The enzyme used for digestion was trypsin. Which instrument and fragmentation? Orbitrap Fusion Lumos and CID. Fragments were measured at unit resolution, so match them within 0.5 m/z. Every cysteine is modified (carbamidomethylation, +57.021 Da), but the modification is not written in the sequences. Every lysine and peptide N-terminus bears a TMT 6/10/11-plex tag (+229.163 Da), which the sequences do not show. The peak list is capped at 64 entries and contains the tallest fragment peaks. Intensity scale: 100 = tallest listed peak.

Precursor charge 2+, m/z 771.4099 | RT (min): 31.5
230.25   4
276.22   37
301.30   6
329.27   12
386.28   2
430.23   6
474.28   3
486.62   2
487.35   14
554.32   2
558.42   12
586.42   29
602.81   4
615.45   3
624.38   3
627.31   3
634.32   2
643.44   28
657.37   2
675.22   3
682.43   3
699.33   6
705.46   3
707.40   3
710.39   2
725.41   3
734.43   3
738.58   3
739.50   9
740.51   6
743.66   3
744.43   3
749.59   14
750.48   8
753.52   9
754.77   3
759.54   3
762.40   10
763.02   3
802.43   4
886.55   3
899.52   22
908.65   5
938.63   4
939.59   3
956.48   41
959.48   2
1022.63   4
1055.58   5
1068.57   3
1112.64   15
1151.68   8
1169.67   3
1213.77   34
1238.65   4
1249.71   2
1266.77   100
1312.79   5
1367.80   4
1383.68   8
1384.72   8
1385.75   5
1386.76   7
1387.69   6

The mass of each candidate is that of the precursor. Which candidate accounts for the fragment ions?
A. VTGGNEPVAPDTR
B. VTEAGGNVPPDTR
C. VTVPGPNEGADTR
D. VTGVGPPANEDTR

The answer is D, VTGVGPPANEDTR.

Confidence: firm
Peak annotations: 276.22 [y2 +TR], 634.32 [y5 +NED], 705.46 [y6 +A], 802.43 [y7 +P], 899.52 [y8 +P], 956.48 [y9 +G], 1055.58 [y10 +V], 1112.64 [y11 +G], 1213.77 [y12 +T], 329.27 [b1 +V], 430.23 [b2 +T], 487.35 [b3 +G], 586.42 [b4 +V], 643.44 [b5 +G], 740.51 [b6 +P], 908.65 [b8 +PA], 1022.63 [b9 +N], 1151.68 [b10 +E], 1266.77 [b11 +D], 1367.80 [b12 +T], 1249.71 [b11-NH3], 301.30 [a1], 558.42 [a4], 615.45 [a5], 762.40 [p-H2O 2+]